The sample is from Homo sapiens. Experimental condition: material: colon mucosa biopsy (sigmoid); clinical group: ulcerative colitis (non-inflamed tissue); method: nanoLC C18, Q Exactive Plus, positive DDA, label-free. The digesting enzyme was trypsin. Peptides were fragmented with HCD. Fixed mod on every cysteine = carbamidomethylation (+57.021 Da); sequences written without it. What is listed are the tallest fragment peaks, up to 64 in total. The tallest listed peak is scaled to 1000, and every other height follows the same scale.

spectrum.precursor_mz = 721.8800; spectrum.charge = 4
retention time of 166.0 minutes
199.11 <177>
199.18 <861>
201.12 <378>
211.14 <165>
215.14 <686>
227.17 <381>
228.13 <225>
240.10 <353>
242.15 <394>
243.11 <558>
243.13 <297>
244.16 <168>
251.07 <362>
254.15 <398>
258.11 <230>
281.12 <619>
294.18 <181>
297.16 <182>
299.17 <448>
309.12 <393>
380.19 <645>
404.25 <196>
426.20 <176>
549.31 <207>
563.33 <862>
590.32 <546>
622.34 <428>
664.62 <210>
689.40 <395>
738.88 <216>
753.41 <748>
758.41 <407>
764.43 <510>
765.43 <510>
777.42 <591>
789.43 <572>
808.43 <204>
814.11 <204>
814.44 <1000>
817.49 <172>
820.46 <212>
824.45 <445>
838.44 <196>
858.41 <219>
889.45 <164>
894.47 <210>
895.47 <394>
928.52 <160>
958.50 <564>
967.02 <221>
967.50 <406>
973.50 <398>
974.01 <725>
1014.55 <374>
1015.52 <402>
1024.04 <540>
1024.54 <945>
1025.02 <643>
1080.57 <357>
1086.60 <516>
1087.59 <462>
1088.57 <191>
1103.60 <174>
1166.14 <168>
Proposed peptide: GDGPVQGIINFEQKESNGPVKVWGSIK selected as M+1 (prob. 45%) or GDGPVQ(+0.98)GIINFEQKESNGPVKVWGSIK (prob. 25%) or GDGPVQGIINFEQKESN(+0.98)GPVKVWGSIK (prob. 15%)
Protein match: Superoxide dismutase [Cu-Zn] (SOD1, P00441); Position in protein: 11-37; Organism: Homo sapiens; Observed mass: 2883.491 Da (M+1 peak)
Matched peaks for the first candidate: 254.15 [GPV internal] | 299.17 [QGI internal] | 309.12 [b4-H2O] | 404.25 [y4] | 426.20 [b5] | 590.32 [y5] | 689.40 [y6] | 758.41 [y20+++] | 777.42 [y21+++] | 817.49 [y7] | 820.46 [y15-NH3++] | 958.50 [y17-NH3++] | 967.02 [y17++] | 1015.52 [y18-NH3++] | 1024.04 [y18++] | 1024.54 [y18++ 13C] | 1025.02 [b20-H2O++] | 1080.57 [y19++]